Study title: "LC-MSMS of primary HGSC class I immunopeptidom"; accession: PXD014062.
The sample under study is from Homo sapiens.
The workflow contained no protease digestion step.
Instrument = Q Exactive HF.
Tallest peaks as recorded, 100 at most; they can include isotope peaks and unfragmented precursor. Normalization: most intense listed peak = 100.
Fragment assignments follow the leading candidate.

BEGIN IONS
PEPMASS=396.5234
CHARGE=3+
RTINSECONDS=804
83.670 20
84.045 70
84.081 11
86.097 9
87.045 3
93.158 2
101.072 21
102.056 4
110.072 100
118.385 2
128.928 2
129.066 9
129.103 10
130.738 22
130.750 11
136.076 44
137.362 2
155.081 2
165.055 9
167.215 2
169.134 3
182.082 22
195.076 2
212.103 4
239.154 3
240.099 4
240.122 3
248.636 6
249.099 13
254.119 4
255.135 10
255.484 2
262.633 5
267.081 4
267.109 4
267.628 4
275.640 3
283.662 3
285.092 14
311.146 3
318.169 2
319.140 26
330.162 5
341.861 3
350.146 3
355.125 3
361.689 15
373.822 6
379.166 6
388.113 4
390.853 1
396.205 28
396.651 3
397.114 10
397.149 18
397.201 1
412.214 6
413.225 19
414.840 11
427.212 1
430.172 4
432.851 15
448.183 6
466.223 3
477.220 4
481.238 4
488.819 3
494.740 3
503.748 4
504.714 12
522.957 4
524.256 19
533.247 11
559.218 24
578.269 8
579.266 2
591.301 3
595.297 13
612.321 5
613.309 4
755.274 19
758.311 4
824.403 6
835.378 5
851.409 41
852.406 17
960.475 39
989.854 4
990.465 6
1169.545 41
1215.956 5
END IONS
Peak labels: y1 at 182.08, y2 at 319.14, y3 at 448.18, y7²⁺ at 466.22, b3 at 413.23, b5 at 612.32, b8²⁺ at 503.75, y3-H2O at 430.17, y4-NH3 at 559.22, y6-NH3 at 758.31, y6-H2O²⁺ at 379.17, b2-NH3 at 240.10, b4-NH3 at 524.26, b4-NH3²⁺ at 262.63, b5-NH3 at 595.30, b6-H2O²⁺ at 361.69, b7-H2O at 851.41, b8-H2O²⁺ at 494.74, a1 at 101.07, int. EH-H2O at 249.10, int. EH at 267.11, Imm-E-H2O at 84.05, Imm-E at 102.06, Imm-H at 110.07, Imm-Y at 136.08, b7-H2O+i at 852.41
Suggested sequence: QQRQAQEHY
Match confidence: 0.99
Modifications: none; Chemical formula: C49H74N18O17; Calculated mass: 1186.5479 Da; Error: +0.4 ppm; Bond coverage: 6 of 8; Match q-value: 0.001; Taxon: Homo sapiens; Neutral mass: 1186.548 Da